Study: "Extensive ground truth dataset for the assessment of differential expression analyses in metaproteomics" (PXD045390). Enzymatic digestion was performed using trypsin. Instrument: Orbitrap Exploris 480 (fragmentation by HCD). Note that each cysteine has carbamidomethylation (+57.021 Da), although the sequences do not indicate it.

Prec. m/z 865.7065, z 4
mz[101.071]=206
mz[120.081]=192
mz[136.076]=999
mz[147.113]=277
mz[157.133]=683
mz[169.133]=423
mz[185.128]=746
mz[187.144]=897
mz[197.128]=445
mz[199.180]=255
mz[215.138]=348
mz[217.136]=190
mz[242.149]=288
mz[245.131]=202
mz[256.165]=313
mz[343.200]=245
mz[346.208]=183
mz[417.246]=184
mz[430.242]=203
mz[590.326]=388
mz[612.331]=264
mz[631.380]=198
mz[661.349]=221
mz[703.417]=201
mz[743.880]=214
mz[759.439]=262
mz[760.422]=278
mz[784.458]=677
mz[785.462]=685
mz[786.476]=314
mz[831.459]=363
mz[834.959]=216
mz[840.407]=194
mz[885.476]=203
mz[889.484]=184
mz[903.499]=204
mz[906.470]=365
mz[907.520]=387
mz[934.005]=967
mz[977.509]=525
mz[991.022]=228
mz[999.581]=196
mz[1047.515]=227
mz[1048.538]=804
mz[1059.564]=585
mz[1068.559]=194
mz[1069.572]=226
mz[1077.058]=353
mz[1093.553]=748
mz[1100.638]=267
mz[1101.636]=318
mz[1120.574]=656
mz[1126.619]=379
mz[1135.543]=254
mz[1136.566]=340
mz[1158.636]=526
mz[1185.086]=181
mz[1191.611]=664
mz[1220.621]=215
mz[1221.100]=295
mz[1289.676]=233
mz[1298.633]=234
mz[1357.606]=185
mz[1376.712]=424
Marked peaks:
ion	m/z
y9+	999.581
y17++	834.959
y18++ +T	885.476
y19++ +P	934.005
y20++ +N	991.022
y21++ +D	1048.538
y22++ +G	1077.058
y23++ +S	1120.574
y24++ +E	1185.086
y25++ +A	1220.621
b2+ +AI	185.128
b3+ +A	256.165
b4+ +S	343.200
b7+ +PTA	612.331
b10+ +PVV	907.520
a2+	157.133
Candidate sequences: {"AIASPTAPVVLAESGDNPTGGGVGDRADVLAELIAR": 0.90}
Chemical formula: C148H247N43O52; Matched intensity: 29%; Cleavages seen: 15 of 35; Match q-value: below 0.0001; Neutral mass: 3458.797 Da; Residues whose order the peaks leave open: A1-I2, P5-A7, P8-V10, G20-A27, D28-R36
Further peaks fit a co-eluting peptide: AAGFNPEAYTLYSYAAM(ox)QTIAGAAK/3 at m/z 866.08, with y1+ 147.113, y4+ 346.208, y5+ 417.246, y7+ 631.380, y8+ 759.439, y9+ 906.470, y10+ 977.509, b11+ 1135.543, y13+ 1298.633